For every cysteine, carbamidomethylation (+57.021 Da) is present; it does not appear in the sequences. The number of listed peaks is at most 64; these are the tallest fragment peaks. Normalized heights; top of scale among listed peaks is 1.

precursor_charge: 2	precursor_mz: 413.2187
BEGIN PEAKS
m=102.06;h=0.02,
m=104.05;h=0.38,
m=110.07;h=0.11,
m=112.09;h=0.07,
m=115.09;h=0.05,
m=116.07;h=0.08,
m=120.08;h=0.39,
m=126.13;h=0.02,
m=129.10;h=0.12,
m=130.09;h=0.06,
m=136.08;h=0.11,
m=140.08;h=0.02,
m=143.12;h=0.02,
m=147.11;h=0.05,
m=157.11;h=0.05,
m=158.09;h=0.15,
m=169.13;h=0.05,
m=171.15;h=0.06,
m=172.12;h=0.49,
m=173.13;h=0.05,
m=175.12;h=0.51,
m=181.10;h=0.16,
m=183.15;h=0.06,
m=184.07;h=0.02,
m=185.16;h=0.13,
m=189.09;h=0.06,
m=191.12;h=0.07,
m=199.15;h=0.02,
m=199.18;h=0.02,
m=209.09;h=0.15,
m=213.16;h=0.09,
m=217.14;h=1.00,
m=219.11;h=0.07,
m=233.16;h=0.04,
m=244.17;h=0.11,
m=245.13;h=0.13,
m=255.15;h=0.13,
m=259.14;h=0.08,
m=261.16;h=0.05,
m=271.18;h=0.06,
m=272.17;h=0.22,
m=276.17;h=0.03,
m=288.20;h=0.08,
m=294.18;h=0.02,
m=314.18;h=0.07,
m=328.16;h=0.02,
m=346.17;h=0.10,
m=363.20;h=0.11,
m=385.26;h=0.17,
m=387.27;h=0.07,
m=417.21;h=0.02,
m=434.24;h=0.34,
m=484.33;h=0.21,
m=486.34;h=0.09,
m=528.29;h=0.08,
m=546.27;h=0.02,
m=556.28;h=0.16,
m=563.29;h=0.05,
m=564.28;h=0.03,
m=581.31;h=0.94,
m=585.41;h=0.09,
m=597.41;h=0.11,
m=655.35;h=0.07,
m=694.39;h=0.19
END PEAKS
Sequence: MLFASTR - 0.99
PTMs: none; Elemental formula: C36H60N10O10S; Monoisotopic mass: 824.4215 Da; Error: +1.7 ppm; Explained intensity: 56%; Protein: Twinfilin (NCU16698, U9W5F4); Residues: 97-103; Species: Neurospora crassa
Annotation:
BEGIN PEAKS
m=102.06;h=0.02 (?),
m=104.05;h=0.38 (imm M),
m=110.07;h=0.11 (?),
m=112.09;h=0.07 (imm R-NH3),
m=115.09;h=0.05 (?),
m=116.07;h=0.08 (?),
m=120.08;h=0.39 (imm F),
m=126.13;h=0.02 (?),
m=129.10;h=0.12 (?),
m=130.09;h=0.06 (?),
m=136.08;h=0.11 (?),
m=140.08;h=0.02 (?),
m=143.12;h=0.02 (?),
m=147.11;h=0.05 (?),
m=157.11;h=0.05 (y1-H2O),
m=158.09;h=0.15 (y1-NH3),
m=169.13;h=0.05 (?),
m=171.15;h=0.06 (?),
m=172.12;h=0.49 (?),
m=173.13;h=0.05 (?),
m=175.12;h=0.51 (y1),
m=181.10;h=0.16 (?),
m=183.15;h=0.06 (?),
m=184.07;h=0.02 (?),
m=185.16;h=0.13 (?),
m=189.09;h=0.06 (internal-ST),
m=191.12;h=0.07 (internal-FA-CO),
m=199.15;h=0.02 (?),
m=199.18;h=0.02 (?),
m=209.09;h=0.15 (?),
m=213.16;h=0.09 (?),
m=217.14;h=1.00 (a2),
m=219.11;h=0.07 (internal-FA),
m=233.16;h=0.04 (internal-LF-CO),
m=244.17;h=0.11 (?),
m=245.13;h=0.13 (b2),
m=255.15;h=0.13 (?),
m=259.14;h=0.08 (y2-NH3),
m=261.16;h=0.05 (internal-LF),
m=271.18;h=0.06 (?),
m=272.17;h=0.22 (?),
m=276.17;h=0.03 (y2),
m=288.20;h=0.08 (?),
m=294.18;h=0.02 (?),
m=314.18;h=0.07 (?),
m=328.16;h=0.02 (?),
m=346.17;h=0.10 (y3-NH3),
m=363.20;h=0.11 (y3),
m=385.26;h=0.17 (?),
m=387.27;h=0.07 (?),
m=417.21;h=0.02 (y4-NH3),
m=434.24;h=0.34 (y4),
m=484.33;h=0.21 (?),
m=486.34;h=0.09 (?),
m=528.29;h=0.08 (?),
m=546.27;h=0.02 (?),
m=556.28;h=0.16 (?),
m=563.29;h=0.05 (y5-H2O),
m=564.28;h=0.03 (y5-NH3),
m=581.31;h=0.94 (y5),
m=585.41;h=0.09 (?),
m=597.41;h=0.11 (?),
m=655.35;h=0.07 (?),
m=694.39;h=0.19 (y6)
END PEAKS

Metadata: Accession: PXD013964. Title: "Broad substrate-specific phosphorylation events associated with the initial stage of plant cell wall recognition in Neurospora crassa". The analysed material came from Neurospora crassa. Recorded for this sample: strain: FGSC 2489; genotype: wild type; medium: Vogel's salts, pre-grown on 2% sucrose; treatment: cellobiose; dose: 0.5%; time: 2 minute. Proteolytic enzyme: trypsin. The measurements were made on Q Exactive.